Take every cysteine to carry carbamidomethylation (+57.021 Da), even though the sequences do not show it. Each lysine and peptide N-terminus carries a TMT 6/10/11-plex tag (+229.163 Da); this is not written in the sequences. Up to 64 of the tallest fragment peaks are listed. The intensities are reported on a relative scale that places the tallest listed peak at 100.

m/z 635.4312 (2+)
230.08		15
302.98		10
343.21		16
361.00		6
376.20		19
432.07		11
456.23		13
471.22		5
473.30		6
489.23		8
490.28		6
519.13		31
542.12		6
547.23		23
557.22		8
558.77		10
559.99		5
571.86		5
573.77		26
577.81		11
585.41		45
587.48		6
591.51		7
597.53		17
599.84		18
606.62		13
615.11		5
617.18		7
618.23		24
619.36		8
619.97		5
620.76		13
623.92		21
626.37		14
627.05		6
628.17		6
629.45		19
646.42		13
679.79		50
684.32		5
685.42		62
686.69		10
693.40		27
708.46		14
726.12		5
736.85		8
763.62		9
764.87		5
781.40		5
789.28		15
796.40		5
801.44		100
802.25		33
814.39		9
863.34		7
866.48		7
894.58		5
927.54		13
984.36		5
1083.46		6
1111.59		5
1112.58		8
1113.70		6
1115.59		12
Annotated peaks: b1 = 343.21; y1 = 376.20; b2 = 456.23; y2-18 = 471.22; y2 = 489.23; b3 = 585.41; precursor-18(2+) = 626.37; y4 = 685.42; b5 = 781.40; y5-18 = 796.40; y5 = 814.39; b6 = 894.58; y6 = 927.54
Peptide: LLEPVLK - 0.70; else IIEPVIK - 0.10; else ILEPVIK - 0.10
Neutral mass: 1268.848 Da

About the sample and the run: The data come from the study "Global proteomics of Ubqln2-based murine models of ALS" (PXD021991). The study covers Homo sapiens and Mus musculus. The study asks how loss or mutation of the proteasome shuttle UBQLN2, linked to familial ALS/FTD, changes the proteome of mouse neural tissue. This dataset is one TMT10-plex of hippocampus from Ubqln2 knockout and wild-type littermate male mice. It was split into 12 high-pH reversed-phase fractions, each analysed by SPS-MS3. Sample conditions: material: hippocampus; tmt channels: Ubqln2 knockout and wild type littermates mixed; method: TMT10-plex SPS-MS3, Orbitrap Fusion; fraction: 4. Protein cleavage by trypsin. Acquired with CID fragmentation. MS2 resolution: low (0.5 m/z tolerance).